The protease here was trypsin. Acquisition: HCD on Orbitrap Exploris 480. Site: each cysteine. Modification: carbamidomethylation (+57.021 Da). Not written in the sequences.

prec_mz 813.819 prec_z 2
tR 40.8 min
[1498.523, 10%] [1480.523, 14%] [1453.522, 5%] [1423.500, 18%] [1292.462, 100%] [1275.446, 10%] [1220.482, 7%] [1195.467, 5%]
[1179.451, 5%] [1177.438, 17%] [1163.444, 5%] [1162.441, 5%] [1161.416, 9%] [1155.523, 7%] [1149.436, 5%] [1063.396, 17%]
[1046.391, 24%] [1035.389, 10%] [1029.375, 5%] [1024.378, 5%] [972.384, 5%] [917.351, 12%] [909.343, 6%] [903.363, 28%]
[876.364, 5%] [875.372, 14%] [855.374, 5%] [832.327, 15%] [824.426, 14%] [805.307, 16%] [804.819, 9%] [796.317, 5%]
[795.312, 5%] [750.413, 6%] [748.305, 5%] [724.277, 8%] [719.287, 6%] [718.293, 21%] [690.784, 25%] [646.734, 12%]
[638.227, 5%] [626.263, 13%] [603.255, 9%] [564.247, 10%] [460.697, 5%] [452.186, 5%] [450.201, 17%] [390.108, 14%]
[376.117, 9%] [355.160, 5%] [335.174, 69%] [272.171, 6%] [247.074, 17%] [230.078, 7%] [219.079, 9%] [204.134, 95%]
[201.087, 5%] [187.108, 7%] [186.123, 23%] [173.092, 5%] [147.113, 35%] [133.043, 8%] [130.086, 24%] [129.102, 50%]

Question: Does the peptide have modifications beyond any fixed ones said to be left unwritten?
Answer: No modification to report.

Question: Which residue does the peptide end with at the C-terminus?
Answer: Lysine, i.e. K.

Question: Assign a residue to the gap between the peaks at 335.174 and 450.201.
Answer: Observed 115.027, residue mass 115.027, matched to aspartate (D).

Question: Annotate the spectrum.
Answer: {"y1-H2O": 129.10, "y1-NH3": 130.09, "Imm-C(cam)": 133.04, "y1": 147.11, "int. EA-CO": 173.09, "y2-H2O": 186.12, "y2-NH3": 187.11, "int. EA": 201.09, "y2": 204.13, "a2": 219.08, "int. DN": 230.08, "b2": 247.07, "y3": 335.17, "b3": 376.12, "int. CND": 390.11, "y4": 450.20, "b8^2": 452.19, "y5": 564.25, "b5": 603.26, "y11^2": 626.26, "b11-NH3^2": 638.23, "b11^2": 646.73, "y12^2": 690.78, "y6": 724.28, "y13^2": 748.31, "y7": 795.31, "prec-H2O^2": 804.82, "prec-NH3^2": 805.31, "b7": 832.33, "a8": 875.37, "b8": 903.36, "y9": 1024.38, "b9": 1063.40, "a10": 1149.44, "b10": 1177.44, "b11-NH3": 1275.45, "b11": 1292.46, "b12": 1423.50, "b13": 1480.52}

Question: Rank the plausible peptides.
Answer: MDEARDNACNDMGK [99%]

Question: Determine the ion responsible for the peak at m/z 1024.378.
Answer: Identity of m/z 1024.378: y9 - the last 9 residues (DNACNDMGK), charge 1+.

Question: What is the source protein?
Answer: Protein C10 (Grcc10, O35127), residues 36 to 49.